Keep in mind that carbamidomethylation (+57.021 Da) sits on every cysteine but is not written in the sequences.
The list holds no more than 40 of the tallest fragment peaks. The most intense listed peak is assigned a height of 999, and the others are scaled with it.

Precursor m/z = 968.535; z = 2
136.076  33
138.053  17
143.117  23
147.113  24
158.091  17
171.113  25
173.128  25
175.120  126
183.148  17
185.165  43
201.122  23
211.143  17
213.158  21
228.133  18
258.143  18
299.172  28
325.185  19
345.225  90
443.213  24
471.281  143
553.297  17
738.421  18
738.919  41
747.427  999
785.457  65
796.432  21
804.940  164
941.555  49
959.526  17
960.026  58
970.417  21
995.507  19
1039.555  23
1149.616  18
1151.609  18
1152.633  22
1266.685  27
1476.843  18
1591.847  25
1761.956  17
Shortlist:
- LVDDPLNLDRPITEGLR: 0.90
Modified residues: none
Monoisotopic mass: 1935.0425 Da
Residues the ladder does not order: L1-V2, P5-D9, P11-E14, G15-L16
Fragment annotation:
136.076  33 "?"
138.053  17 "?"
143.117  23 "int GL-CO"
147.113  24 "?"
158.091  17 "y1-NH3"
171.113  25 "int GL"
173.128  25 "?"
175.120  126 "y1"
183.148  17 "int PL-CO"
185.165  43 "a2"
201.122  23 "?"
211.143  17 "int PL"
213.158  21 "b2"
228.133  18 "int LN"
258.143  18 "?"
299.172  28 "?"
325.185  19 "int PLN"
345.225  90 "y3"
443.213  24 "b4"
471.281  143 "y8²⁺"
553.297  17 "int PLNLD"
738.421  18 "y13-H2O²⁺"
738.919  41 "y13-NH3²⁺"
747.427  999 "y13²⁺"
785.457  65 "y7"
796.432  21 "?"
804.940  164 "y14²⁺"
941.555  49 "y8"
959.526  17 "prec-H2O²⁺"
960.026  58 "prec-NH3²⁺"
970.417  21 "?"
995.507  19 "b9"
1039.555  23 "y9-NH3"
1149.616  18 "?"
1151.609  18 "b10"
1152.633  22 "y10-NH3"
1266.685  27 "y11-NH3"
1476.843  18 "?"
1591.847  25 "b14"
1761.956  17 "b16"

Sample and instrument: Proteins were proteolysed with trypsin. Data acquired on Q Exactive HF.